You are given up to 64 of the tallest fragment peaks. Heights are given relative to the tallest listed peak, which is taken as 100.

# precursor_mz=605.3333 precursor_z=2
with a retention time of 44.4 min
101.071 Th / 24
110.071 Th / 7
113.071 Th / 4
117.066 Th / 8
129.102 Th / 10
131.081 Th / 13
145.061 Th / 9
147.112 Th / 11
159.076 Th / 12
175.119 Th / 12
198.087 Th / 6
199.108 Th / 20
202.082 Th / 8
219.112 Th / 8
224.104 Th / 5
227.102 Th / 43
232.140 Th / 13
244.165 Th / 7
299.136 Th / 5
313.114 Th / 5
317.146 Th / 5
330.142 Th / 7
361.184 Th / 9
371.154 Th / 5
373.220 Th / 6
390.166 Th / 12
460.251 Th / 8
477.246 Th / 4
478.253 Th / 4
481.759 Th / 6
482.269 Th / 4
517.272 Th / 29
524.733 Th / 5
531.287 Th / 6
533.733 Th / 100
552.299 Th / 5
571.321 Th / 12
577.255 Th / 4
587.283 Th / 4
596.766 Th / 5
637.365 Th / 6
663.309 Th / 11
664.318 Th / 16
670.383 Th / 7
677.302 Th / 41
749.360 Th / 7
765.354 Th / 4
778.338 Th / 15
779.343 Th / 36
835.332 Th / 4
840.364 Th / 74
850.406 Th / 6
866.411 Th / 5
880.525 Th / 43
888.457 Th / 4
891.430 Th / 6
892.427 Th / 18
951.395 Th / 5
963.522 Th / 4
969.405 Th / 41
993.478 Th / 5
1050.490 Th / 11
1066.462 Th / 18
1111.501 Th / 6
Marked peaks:
- 880.525: y8
- 101.071: immonium Q
- 571.321: y5
- 147.112: y1
- 129.102: y1-H2O
- 202.082: b2
- 670.383: y6
- 330.142: b3
- 244.165: y2
- 313.114: b3-NH3
- 482.269: y4-H2O
ID: SNQPLVAQQPK
Confidence: 90%
Error: +0.6 ppm; Matched intensity: 16%; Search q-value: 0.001; Order not fixed by the main ion series: S1-N2, P4-L5, A7-Q9
Another precursor seems to contribute: GSPEYC(+57.02)GVEGR/2 at m/z 605.76, with b2 145.061, y1 175.119, y2 232.140, y3 361.184, b4 371.154, y4 460.251, y5 517.272, y6 677.302, y7 840.364, y8 969.405, y9 1066.462

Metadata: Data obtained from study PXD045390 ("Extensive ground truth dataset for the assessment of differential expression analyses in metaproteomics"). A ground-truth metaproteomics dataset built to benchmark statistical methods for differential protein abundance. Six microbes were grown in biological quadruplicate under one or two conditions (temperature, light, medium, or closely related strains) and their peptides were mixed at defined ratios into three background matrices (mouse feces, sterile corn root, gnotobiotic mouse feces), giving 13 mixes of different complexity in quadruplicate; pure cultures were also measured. The sample was digested using trypsin. The spectra come from Orbitrap Exploris 480, and fragmentation was by HCD.